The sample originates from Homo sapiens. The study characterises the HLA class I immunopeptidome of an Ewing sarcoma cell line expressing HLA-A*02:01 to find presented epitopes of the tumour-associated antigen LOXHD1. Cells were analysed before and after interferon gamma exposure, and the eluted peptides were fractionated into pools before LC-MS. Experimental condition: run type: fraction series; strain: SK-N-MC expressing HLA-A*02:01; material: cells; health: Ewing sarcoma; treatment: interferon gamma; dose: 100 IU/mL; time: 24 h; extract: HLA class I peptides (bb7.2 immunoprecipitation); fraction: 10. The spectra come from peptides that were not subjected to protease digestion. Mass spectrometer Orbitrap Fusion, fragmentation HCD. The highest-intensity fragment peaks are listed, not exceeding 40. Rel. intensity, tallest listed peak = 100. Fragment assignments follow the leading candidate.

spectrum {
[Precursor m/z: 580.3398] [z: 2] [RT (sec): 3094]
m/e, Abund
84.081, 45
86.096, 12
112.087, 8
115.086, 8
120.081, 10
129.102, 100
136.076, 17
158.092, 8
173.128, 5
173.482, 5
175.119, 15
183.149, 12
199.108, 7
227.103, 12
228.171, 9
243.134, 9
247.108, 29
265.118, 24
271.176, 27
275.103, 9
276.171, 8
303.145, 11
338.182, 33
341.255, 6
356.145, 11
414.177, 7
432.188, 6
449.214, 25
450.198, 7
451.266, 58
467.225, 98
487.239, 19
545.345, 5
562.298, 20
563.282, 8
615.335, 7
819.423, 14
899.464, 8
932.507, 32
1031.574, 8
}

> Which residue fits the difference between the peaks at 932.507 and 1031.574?
The step is 99.067; valine (V) has residue mass 99.068 and matches it.

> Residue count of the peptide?
10 residues in total.

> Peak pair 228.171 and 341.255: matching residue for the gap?
Taking the difference yields 113.084, in agreement with leucine or isoleucine (L/I), residue mass 113.084.

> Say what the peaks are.
y4 = 487.239 | y5 = 615.335 | y7 = 819.423 | y8 = 932.507 | y9 = 1031.574 | b2 = 228.171 | b3 = 341.255 | b5 = 545.345 | y2-18 = 243.134 | Imm-K-17 = 84.081 | Imm-L/I = 86.096 | Imm-F = 120.081

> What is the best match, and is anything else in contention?
KVIGFKPEEI
Match probability: 0.99

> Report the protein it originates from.
Unconventional myosin-Id (MYO1D, O94832), residues 255 to 264.

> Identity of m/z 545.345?
m/z 545.345 is labelled b5, which refers to the first 5 residues (KVIGF), charge 1+.

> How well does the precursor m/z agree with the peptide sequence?
A theoretical m/z of 580.3397 puts the error at +0.2 ppm.